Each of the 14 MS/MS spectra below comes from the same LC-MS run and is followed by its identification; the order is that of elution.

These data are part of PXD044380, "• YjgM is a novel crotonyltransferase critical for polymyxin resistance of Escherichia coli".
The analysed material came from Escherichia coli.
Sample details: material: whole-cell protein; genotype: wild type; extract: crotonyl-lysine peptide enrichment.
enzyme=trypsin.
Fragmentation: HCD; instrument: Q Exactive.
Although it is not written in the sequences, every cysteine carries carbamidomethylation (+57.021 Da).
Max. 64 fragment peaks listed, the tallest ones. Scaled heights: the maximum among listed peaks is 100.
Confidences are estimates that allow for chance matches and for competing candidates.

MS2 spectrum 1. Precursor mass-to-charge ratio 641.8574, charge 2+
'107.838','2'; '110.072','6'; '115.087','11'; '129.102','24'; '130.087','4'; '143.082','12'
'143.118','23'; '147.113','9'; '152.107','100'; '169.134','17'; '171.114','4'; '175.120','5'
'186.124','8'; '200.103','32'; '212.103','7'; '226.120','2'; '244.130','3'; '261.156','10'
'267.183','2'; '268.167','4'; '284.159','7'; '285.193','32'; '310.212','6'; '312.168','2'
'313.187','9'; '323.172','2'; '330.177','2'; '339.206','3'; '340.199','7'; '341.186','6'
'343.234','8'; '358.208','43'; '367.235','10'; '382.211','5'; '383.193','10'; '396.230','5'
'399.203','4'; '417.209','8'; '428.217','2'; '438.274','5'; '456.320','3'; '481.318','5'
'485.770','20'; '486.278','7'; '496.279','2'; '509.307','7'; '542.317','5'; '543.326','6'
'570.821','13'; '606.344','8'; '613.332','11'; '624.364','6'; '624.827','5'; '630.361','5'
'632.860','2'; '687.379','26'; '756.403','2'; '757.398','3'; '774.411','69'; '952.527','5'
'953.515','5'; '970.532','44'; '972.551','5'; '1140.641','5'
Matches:
1. AAGIK[+68.0262]SGSGKPNK	firm
Explained intensity: 70%
Peak annotations: y1 147.113, y2 261.156, y3 358.208, y5 543.326, y6 630.361, y7 687.379, y8 774.411, y9 970.532, y9^2 485.770, y10^2 542.317, y11 1140.641, y11^2 570.821, y12^2 606.344, b2 143.082, b3 200.103, b4 313.187, b5 509.307, y1-H2O 129.102, y1-NH3 130.087, y2-NH3 244.130, y3-H2O 340.199, y3-NH3 341.186, y6-NH3 613.332, y8-H2O 756.403, y9-H2O 952.527, y9-NH3 953.515, a2 115.087, a4 285.193, parent-H2O^2 632.860, internal GI-CO 143.118, internal GI 171.114, internal GK 186.124, internal PN 212.103, internal K[+68.0262]S 284.159, internal IK[+68.0262] 310.212, internal GSGK 330.177, internal GIK[+68.0262] 367.235, internal K[+68.0262]SGS 428.217, internal AGIK[+68.0262] 438.274

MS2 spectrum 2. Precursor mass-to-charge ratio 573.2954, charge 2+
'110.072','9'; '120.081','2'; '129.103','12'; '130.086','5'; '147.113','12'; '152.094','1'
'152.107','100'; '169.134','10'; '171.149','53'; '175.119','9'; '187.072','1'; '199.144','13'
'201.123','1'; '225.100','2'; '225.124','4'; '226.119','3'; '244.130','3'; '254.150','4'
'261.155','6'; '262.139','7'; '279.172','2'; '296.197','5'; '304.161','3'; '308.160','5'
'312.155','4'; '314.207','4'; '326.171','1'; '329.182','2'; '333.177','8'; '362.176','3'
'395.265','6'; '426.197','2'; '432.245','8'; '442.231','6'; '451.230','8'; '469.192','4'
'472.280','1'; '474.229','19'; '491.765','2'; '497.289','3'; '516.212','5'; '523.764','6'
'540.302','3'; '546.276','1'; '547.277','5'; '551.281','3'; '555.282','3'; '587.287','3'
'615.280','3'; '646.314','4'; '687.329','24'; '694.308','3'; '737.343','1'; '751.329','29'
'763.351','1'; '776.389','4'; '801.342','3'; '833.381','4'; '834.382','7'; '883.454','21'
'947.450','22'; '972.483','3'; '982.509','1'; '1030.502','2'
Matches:
1. VVK[+68.0262]GM[+15.9949]DVADK	firm
Explained intensity: 52%
Peak annotations: y1 147.113, y2 262.139, y3 333.177, y4 432.245, y5 547.277, y6 694.308, y7 751.329, y8 947.450, y8^2 474.229, y9^2 523.764, b2 199.144, b3 395.265, y1-H2O 129.103, y1-NH3 130.086, y2-H2O 244.130, y7-CH4SO 687.329, y8-CH4SO 883.454, y8-CH4SO^2 442.231, y9-CH4SO^2 491.765, a2 171.149, internal K[+68.0262]GM[+15.9949]D 516.212

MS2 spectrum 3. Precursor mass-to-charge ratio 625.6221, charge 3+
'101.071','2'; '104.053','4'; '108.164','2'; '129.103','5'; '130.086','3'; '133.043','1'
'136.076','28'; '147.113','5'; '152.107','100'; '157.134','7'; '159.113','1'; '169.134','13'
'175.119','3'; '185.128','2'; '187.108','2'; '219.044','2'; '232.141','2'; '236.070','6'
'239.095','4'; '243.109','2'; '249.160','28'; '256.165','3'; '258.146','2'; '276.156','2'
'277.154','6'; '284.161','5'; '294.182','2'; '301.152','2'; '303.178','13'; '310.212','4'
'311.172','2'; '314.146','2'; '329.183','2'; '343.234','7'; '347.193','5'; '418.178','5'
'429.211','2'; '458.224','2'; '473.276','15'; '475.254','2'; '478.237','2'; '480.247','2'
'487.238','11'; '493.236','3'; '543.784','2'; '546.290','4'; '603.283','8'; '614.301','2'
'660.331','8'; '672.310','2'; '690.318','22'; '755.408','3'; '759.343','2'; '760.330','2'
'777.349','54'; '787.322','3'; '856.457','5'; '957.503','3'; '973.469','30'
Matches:
1. VSNQQDDMTK[+68.0262]NAQAEK	good
Explained intensity: 13%
Peak annotations: y1 147.113, y2 276.156, y3 347.193, y4 475.254, y5 546.290, y6 660.331, y7 856.457, y8 957.503, b2 187.108, b3 301.152, b4 429.211, b7 787.322, y1-H2O 129.103, y1-NH3 130.086, y2-H2O 258.146, y3-H2O 329.183, y4-NH3 458.224, a2 159.113, imm. Q 101.071, imm. M 104.053

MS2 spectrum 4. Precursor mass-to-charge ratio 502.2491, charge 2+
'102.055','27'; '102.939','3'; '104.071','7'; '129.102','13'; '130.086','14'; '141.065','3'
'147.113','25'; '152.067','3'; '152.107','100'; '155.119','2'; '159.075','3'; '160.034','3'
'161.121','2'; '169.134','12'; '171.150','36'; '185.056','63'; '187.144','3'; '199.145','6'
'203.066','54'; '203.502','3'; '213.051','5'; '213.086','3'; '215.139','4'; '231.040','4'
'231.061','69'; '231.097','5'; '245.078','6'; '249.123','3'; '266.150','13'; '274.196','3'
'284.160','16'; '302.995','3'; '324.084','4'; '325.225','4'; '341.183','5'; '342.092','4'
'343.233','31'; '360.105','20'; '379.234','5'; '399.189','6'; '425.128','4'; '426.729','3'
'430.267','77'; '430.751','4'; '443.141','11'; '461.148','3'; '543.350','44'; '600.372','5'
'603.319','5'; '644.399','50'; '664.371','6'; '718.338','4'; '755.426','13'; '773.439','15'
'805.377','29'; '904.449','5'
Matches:
1. DDETLSK[+68.0262]K	firm
Explained intensity: 61%
Peak annotations: y1 147.113, y2 343.233, y3 430.267, y4 543.350, y5 644.399, y6 773.439, b2 231.061, b3 360.105, b4 461.148, y1-H2O 129.102, y1-NH3 130.086, y2-H2O 325.225, y6-H2O 755.426, b2-H2O 213.051, b3-H2O 342.092, b4-H2O 443.141, a2 203.066, internal TL-CO 187.144, internal ET-H2O 213.086, internal TL 215.139, internal ET 231.097, internal DE 245.078, internal SK[+68.0262]-H2O 266.150, internal SK[+68.0262] 284.160, imm. E 102.055

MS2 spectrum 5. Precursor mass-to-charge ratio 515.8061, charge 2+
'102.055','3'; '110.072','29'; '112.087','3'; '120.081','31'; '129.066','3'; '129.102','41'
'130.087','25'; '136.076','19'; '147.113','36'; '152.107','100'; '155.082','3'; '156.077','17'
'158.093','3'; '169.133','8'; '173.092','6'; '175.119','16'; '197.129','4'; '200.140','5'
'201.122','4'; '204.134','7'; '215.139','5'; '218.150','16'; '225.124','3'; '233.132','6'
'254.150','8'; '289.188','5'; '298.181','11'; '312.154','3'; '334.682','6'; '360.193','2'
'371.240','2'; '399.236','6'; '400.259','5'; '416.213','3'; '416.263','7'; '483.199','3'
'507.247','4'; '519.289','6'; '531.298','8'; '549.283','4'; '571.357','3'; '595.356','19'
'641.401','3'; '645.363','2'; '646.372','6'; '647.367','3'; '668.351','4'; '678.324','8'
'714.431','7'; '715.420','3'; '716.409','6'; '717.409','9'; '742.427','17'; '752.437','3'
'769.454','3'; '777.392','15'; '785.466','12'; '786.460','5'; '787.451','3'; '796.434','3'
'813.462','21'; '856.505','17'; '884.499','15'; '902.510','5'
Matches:
1. RLEK[+68.0262]FAAK	firm
Explained intensity: 45%
Peak annotations: y1 147.113, y2 218.150, y3 289.188, b3 399.236, b4 595.356, b4^2 298.181, b5 742.427, b6 813.462, b7 884.499, y1-H2O 129.102, y1-NH3 130.087, y2-H2O 200.140, y2-NH3 201.122, b6-NH3 796.434, a3 371.240, a5 714.431, a6 785.466, a7 856.505, imm. E 102.055, imm. R-NH3 112.087, imm. F 120.081

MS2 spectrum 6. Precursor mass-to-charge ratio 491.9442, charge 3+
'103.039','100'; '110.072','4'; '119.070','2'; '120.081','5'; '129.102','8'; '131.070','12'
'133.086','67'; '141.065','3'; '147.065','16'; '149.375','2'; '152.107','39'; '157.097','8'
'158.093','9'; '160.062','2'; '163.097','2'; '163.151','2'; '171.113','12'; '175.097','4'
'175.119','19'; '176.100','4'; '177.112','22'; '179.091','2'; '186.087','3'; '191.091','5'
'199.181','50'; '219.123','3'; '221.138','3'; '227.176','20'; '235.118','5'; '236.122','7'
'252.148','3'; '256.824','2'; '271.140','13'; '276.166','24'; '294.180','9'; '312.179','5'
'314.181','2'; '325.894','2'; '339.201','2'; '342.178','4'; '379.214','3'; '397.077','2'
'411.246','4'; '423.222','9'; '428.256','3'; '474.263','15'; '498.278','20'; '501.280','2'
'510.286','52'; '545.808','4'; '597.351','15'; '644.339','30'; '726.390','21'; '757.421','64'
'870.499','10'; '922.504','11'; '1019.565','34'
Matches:
1. IGVNAPK[+68.0262]EVSVHR	firm
Explained intensity: 30%
Peak annotations: y1 175.119, y2 312.179, y3 411.246, y4 498.278, y5 597.351, y6 726.390, y7 922.504, y8 1019.565, y8^2 510.286, y9^2 545.808, b2 171.113, y1-NH3 158.093, y8-H2O^2 501.280, internal GVN 271.140, internal GVNA 342.178, internal PK[+68.0262]E 423.222, imm. H 110.072

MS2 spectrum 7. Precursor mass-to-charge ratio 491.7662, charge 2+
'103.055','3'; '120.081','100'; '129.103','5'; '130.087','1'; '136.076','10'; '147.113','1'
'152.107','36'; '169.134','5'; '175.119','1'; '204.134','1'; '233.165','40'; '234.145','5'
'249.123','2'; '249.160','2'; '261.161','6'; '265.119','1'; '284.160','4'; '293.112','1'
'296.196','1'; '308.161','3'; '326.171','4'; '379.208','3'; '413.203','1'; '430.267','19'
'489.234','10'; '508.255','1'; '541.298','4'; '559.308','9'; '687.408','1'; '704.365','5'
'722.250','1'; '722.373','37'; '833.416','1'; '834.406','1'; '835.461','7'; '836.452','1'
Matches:
1. FLYEK[+68.0262]SK	firm
Explained intensity: 81%
Peak annotations: y1 147.113, y2 234.145, y3 430.267, y4 559.308, y5 722.373, y6 835.461, b2 261.161, y1-H2O 129.103, y1-NH3 130.087, y4-H2O 541.298, y5-H2O 704.365, a2 233.165, internal YE-CO 265.119, internal K[+68.0262]S 284.160, internal YE 293.112, internal EK[+68.0262]-H2O 308.161, internal EK[+68.0262] 326.171, internal EK[+68.0262]S 413.203, internal YEK[+68.0262] 489.234, imm. F 120.081, imm. Y 136.076

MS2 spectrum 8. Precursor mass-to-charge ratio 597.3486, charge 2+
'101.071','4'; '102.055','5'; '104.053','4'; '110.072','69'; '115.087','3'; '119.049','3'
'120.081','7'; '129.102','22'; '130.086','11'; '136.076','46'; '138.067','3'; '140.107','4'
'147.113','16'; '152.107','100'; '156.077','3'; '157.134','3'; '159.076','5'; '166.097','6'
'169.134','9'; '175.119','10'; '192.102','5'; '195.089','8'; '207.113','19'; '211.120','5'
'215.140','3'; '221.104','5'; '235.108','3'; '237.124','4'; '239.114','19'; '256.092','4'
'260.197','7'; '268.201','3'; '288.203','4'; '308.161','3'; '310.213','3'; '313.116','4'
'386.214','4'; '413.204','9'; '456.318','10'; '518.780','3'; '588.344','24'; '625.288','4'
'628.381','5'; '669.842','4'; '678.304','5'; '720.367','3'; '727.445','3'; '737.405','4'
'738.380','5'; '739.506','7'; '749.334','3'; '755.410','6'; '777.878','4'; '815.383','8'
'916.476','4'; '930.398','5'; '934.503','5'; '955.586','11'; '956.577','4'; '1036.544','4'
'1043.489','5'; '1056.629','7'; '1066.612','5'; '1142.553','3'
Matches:
1. HTTDGLLK[+68.0262]LK	firm
Explained intensity: 39%
Peak annotations: y1 147.113, y2 260.197, y3 456.318, y6 739.506, y8 955.586, y9 1056.629, b2 239.114, b6 625.288, b7 738.380, b8 934.503, y1-H2O 129.102, y1-NH3 130.086, b2-H2O 221.104, b7-H2O 720.367, a2 211.120, parent-H2O^2 588.344, imm. H 110.072

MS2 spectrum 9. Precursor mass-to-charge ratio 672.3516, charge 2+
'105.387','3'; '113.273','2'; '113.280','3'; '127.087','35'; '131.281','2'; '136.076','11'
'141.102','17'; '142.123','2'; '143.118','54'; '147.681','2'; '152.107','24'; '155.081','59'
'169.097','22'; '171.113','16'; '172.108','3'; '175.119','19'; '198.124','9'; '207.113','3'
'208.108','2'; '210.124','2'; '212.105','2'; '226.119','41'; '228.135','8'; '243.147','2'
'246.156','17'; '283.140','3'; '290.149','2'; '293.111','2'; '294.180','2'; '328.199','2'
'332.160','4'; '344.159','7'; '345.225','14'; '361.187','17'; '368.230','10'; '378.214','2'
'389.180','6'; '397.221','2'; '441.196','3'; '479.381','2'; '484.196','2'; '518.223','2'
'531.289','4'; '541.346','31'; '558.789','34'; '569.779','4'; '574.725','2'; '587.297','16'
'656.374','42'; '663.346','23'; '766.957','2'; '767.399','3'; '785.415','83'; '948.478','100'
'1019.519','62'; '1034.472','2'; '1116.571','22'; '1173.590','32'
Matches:
1. GIGPAYEDK[+68.0262]VAR	firm
Explained intensity: 87%
Peak annotations: y1 175.119, y2 246.156, y3 345.225, y4 541.346, y5 656.374, y6 785.415, y7 948.478, y8 1019.519, y9 1116.571, y9^2 558.789, y10 1173.590, y10^2 587.297, b2 171.113, b3 228.135, y3-NH3 328.199, y6-H2O 767.399, b3-H2O 210.124, b5-H2O 378.214, a2 143.118, parent-H2O^2 663.346, internal GP-CO 127.087, internal PA-CO 141.102, internal GP 155.081, internal PA 169.097, internal GPA 226.119, internal YE 293.111, internal PAY 332.160, internal GPAY 389.180, internal EDK[+68.0262] 441.196, imm. Y 136.076

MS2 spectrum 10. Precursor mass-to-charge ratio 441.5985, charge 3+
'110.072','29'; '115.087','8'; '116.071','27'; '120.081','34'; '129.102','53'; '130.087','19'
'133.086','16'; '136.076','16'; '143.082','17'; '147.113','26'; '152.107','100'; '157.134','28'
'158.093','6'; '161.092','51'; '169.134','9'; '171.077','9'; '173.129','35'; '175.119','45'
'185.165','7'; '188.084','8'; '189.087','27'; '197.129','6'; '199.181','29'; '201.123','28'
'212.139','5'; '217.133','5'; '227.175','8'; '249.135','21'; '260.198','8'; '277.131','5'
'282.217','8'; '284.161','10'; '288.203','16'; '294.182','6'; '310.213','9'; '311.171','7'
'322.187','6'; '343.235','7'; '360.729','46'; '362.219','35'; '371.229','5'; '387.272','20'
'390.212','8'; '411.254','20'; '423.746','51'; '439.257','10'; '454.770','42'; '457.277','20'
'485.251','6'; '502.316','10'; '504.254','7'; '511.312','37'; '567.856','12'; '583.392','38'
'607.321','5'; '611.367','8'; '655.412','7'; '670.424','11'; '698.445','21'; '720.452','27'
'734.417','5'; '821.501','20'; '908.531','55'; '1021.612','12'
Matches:
1. TSLLSTHK[+68.0262]VLR	firm
Explained intensity: 49%
Peak annotations: y1 175.119, y2 288.203, y3 387.272, y4 583.392, y5 720.452, y5^2 360.729, y6 821.501, y6^2 411.254, y7 908.531, y7^2 454.770, y8 1021.612, y8^2 511.312, y9^2 567.856, y10^2 611.367, b2 189.087, y1-NH3 158.093, b2-H2O 171.077, b3-H2O 284.161, a2 161.092, internal SL-CO 173.129, internal LL-CO 199.181, internal SL 201.123, internal LL 227.175, imm. H 110.072

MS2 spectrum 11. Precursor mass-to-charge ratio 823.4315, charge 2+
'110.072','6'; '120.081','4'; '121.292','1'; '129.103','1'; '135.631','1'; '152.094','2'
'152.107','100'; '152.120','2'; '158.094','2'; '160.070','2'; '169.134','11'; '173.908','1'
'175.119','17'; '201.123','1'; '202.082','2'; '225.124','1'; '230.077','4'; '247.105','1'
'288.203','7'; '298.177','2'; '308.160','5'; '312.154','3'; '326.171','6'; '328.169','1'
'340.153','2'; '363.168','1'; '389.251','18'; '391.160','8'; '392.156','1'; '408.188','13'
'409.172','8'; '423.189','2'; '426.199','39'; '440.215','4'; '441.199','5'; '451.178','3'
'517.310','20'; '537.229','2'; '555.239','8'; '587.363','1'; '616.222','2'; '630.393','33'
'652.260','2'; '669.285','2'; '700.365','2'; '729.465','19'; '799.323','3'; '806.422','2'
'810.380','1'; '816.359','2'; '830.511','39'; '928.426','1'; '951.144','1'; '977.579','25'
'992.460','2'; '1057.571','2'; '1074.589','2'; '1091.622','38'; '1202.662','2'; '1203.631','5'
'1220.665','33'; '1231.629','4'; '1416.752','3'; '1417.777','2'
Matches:
1. NDK[+68.0262]ENFTVLQTIR	firm
Explained intensity: 71%
Peak annotations: y1 175.119, y2 288.203, y3 389.251, y4 517.310, y5 630.393, y6 729.465, y7 830.511, y8 977.579, y9 1091.622, y10 1220.665, b2 230.077, b3 426.199, b4 555.239, b5 669.285, b6 816.359, y1-NH3 158.094, y9-NH3 1074.589, y10-H2O 1202.662, y10-NH3 1203.631, b3-H2O 408.188, b3-NH3 409.172, b4-H2O 537.229, b5-NH3 652.260, b6-NH3 799.323, a2 202.082, internal TV 201.123, internal K[+68.0262]E-CO 298.177, internal K[+68.0262]E-H2O 308.160, internal DK[+68.0262] 312.154, internal K[+68.0262]E 326.171, internal NFT 363.168, internal ENF 391.160, internal DK[+68.0262]E-H2O 423.189, internal K[+68.0262]EN 440.215, internal DK[+68.0262]E 441.199, imm. F 120.081

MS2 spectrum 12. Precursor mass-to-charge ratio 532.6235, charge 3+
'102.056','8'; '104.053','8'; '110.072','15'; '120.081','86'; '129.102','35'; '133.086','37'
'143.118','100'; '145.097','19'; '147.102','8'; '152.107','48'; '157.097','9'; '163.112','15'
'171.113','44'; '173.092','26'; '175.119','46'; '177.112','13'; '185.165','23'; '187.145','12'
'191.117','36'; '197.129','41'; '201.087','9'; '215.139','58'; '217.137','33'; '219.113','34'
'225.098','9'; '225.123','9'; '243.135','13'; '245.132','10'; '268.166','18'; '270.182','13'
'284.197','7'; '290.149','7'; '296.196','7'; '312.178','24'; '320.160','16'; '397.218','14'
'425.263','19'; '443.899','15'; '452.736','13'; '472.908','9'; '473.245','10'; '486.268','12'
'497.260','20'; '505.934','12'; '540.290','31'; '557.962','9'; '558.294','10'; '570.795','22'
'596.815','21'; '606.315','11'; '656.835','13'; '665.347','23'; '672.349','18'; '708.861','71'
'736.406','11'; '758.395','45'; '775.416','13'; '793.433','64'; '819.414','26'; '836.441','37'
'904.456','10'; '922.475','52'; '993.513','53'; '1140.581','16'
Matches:
1. GLLTAFAEGK[+68.0262]DIHR	firm
Explained intensity: 60%
Peak annotations: y1 175.119, y2 312.178, y3 425.263, y4 540.290, y5 736.406, y6 793.433, y6^2 397.218, y7 922.475, y8 993.513, y8^2 497.260, y9 1140.581, y9^2 570.795, y10^2 606.315, y11^2 656.835, b2 171.113, b3 284.197, y6-H2O 775.416, y7-H2O 904.456, y7-H2O^2 452.736, a2 143.118, internal TA-CO 145.097, internal TA 173.092, internal LT-CO 187.145, internal AF-CO 191.117, internal LT-H2O 197.129, internal AE 201.087, internal LT 215.139, internal AF 219.113, internal AFA 290.149, internal TAF 320.160, imm. E 102.056, imm. H 110.072, imm. F 120.081

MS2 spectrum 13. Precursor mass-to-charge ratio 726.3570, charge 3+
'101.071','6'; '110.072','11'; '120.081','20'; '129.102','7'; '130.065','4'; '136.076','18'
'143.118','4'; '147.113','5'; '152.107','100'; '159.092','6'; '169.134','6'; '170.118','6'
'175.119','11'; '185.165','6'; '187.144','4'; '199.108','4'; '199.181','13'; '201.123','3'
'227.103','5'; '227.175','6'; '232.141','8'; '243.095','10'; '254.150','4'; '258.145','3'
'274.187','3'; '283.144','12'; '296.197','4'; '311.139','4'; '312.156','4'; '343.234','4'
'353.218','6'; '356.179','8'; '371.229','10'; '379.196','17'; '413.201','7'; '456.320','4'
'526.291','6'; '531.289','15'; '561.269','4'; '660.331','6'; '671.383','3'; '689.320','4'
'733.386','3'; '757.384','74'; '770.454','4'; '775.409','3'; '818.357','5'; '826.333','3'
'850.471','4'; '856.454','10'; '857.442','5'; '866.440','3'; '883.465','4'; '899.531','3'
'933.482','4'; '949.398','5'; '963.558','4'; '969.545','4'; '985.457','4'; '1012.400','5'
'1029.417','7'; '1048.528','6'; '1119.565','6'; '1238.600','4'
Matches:
1. YFQSDNAADK[+68.0262]LVPEGIEGR	firm
Explained intensity: 38%
Peak annotations: y1 175.119, y2 232.141, y5 531.289, y6 660.331, y7 757.384, y7^2 379.196, y8 856.454, y9 969.545, b2 311.139, b7 826.333, b9 1012.400, a2 283.144, imm. Q 101.071, imm. F 120.081, imm. Y 136.076

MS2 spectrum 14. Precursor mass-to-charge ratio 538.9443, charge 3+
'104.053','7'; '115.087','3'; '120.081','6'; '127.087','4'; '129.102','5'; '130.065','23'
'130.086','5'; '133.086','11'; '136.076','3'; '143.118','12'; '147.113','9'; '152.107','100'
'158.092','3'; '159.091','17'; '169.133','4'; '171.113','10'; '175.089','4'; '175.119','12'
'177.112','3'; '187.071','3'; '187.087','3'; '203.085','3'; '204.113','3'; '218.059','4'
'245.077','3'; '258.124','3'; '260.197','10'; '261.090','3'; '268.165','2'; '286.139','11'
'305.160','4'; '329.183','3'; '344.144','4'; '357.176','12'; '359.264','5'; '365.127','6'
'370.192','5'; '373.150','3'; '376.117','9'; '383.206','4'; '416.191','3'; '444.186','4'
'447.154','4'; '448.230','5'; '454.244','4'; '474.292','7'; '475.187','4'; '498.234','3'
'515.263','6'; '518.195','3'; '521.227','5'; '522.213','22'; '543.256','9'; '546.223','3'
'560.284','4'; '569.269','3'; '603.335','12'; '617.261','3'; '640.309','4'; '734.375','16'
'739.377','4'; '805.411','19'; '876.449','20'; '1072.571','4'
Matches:
1. VADAWK[+68.0262]AAMEDVLK	firm
Explained intensity: 48%
Peak annotations: y1 147.113, y2 260.197, y3 359.264, y4 474.292, y5 603.335, y6 734.375, y7 805.411, y8 876.449, y9 1072.571, b2 171.113, b3 286.139, b4 357.176, b5 543.256, b6 739.377, b6^2 370.192, y1-H2O 129.102, y1-NH3 130.086, b9-NH3^2 498.234, a2 143.118, a4 329.183, a5 515.263, internal EDV 344.144, internal DAW 373.150, internal MED 376.117, internal ADAW 444.186, internal AMED 447.154, internal AWK[+68.0262] 454.244, internal MEDV 475.187, internal DAWK[+68.0262] 569.269, imm. M 104.053, imm. W 159.091